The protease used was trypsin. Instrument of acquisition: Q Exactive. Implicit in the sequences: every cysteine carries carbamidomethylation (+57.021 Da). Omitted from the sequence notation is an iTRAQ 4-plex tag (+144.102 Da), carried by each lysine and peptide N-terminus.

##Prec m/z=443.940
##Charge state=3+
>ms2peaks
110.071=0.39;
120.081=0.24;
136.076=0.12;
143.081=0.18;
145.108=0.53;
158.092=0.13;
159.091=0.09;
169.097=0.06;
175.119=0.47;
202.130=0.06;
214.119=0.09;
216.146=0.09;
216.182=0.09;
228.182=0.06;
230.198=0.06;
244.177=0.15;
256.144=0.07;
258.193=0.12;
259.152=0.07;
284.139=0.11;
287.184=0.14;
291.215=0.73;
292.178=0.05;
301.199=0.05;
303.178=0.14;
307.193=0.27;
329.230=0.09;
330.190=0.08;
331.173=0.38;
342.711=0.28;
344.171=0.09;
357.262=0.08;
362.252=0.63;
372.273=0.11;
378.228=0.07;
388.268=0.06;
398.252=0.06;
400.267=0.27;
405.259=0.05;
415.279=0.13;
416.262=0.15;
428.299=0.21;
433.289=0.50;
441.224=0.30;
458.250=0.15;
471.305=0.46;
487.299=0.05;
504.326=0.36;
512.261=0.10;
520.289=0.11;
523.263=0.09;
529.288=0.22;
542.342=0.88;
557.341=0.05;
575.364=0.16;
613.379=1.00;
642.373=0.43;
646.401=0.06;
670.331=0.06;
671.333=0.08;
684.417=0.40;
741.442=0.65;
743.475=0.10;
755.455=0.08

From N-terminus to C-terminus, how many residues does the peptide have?
Length: 13 residues.

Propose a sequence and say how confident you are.
AAIAAAAAAAAAK
Conf.: 99%

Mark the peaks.
internal AA = 143.081 | tag ion = 145.108 | internal AAA = 214.119 | b1 = 216.146 | b2 = 287.184 | y1 = 291.215 | y2 = 362.252 | a3 = 372.273 | b3 = 400.267 | y3-H2O = 415.279 | y3-NH3 = 416.262 | y3 = 433.289 | b4 = 471.305 | y4-NH3 = 487.299 | y4 = 504.326 | b5 = 542.342 | y5 = 575.364 | b6 = 613.379 | y6 = 646.401 | b7 = 684.417 | b8 = 755.455

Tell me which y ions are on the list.
y1, y2, y3, y4, y5 and y6.